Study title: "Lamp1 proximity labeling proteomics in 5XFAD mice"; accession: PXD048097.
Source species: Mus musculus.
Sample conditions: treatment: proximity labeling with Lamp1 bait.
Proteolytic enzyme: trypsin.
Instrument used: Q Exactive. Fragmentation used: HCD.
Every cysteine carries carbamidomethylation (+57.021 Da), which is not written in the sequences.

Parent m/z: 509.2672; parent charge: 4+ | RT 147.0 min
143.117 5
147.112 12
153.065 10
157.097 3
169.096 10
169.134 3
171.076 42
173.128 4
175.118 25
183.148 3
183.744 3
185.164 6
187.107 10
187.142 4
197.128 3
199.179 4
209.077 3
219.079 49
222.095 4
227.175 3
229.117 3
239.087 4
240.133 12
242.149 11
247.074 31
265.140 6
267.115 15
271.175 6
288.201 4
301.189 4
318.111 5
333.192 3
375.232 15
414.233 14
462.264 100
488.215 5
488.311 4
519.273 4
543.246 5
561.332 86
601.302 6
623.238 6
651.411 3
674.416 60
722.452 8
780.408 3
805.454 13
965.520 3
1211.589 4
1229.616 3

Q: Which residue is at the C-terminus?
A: R (arginine).

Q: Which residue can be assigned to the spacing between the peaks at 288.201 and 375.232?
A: The two peaks differ by 87.031; this matches serine (S), residue mass 87.032.

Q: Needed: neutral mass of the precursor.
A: Taking the proton mass 1.00728 off the m/z and then multiplying by 4 gives 2033.040 Da.

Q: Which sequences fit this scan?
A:
1. DMAGLLKPAACTMLVSSLR (99%)

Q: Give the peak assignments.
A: 169.096 [PA internal], 175.118 [y1], 187.107 [VS internal], 199.179 [LL-CO internal], 219.079 [a2], 227.175 [LL internal], 240.133 [PAA internal], 242.149 [AGL internal], 247.074 [b2], 271.175 [y2-NH3], 288.201 [y2], 318.111 [b3], 375.232 [y3], 462.264 [y4], 488.215 [b5], 561.332 [y5], 601.302 [b6], 674.416 [y6], 805.454 [y7], 1211.589 [b12-H2O]